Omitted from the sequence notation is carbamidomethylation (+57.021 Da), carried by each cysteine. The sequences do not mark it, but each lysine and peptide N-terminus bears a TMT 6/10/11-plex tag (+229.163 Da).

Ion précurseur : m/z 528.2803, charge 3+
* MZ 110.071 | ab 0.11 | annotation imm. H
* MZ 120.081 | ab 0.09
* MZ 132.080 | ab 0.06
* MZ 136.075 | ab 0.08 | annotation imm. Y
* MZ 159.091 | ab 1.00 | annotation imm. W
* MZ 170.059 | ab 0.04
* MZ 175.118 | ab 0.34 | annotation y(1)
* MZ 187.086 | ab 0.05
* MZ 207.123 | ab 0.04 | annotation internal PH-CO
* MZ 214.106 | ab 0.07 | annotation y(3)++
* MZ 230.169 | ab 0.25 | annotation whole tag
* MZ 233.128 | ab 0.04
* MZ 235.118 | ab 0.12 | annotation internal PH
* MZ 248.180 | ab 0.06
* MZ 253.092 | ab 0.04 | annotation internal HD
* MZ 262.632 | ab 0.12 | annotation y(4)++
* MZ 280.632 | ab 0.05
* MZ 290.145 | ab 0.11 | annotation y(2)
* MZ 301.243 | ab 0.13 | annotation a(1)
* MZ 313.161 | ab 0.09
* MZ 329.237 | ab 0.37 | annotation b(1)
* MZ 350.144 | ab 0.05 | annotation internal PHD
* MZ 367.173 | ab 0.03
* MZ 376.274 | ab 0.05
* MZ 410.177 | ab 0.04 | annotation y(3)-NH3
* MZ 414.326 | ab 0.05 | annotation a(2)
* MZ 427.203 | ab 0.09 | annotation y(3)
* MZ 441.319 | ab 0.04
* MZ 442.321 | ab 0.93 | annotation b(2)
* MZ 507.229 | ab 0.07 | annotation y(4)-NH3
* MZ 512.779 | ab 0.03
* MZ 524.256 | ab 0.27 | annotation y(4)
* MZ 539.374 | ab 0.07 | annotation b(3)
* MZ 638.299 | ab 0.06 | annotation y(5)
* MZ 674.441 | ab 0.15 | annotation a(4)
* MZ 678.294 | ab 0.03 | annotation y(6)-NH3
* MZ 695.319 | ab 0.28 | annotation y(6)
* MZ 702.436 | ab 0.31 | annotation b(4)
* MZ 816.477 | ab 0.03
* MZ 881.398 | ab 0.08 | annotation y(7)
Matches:
- VLPYWGNPHDR, probability 99%
Elemental formula: C71[13C]4H108N19[15N]O18
Calculated monoisotopic mass: 1581.8255 Da
Precursor error: -4.1 ppm
Protein: Chromatin-remodeling ATPase INO80 (Ino80, Q6ZPV2)
Species: Mus musculus
Neutral mass: 1581.819 Da

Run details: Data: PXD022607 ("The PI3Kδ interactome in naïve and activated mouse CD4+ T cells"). The sample analysed here came from Mus musculus. Proteolysis was carried out with trypsin. Setup: Q Exactive Plus, HCD.